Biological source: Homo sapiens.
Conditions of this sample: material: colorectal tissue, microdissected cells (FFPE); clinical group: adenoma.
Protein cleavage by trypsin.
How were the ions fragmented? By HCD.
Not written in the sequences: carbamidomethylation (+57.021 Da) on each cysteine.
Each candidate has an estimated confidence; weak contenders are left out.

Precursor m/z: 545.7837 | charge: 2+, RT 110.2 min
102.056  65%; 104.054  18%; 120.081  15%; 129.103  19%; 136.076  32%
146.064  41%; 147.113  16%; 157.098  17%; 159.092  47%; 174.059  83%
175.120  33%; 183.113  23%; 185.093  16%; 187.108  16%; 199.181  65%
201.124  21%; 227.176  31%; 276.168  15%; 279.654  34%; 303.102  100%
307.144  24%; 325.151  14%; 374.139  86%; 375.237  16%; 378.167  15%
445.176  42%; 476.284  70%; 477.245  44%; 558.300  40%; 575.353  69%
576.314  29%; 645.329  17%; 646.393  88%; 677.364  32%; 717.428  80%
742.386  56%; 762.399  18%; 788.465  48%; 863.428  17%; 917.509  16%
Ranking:
#1 [Acetyl]-MEAAAVTVTR, 99%
Modifications: acetylation on the N-terminus
Molecular formula: C45H79N13O16S
Calculated mass: 1089.5488 Da
Intensity explained: 60%
Bond coverage: 9 of 9
Source protein: Cytosolic endo-beta-N-acetylglucosaminidase (ENGASE, Q8NFI3)
Position in protein: 1-10
Protein's organism: Homo sapiens
Observed mass: 1089.553 Da
Annotation:
  303.102 b2
  646.393 y6
  374.139 b3
  174.059 b1
  717.428 y7
  476.284 y4
  575.353 y5
  102.056 immonium E
  788.465 y8
  445.176 b4
  146.064 a1
  175.120 y1
  183.113 int. VT-H2O
  201.124 int. VT
  104.054 immonium M
  375.237 y3
  917.509 y9
  276.168 y2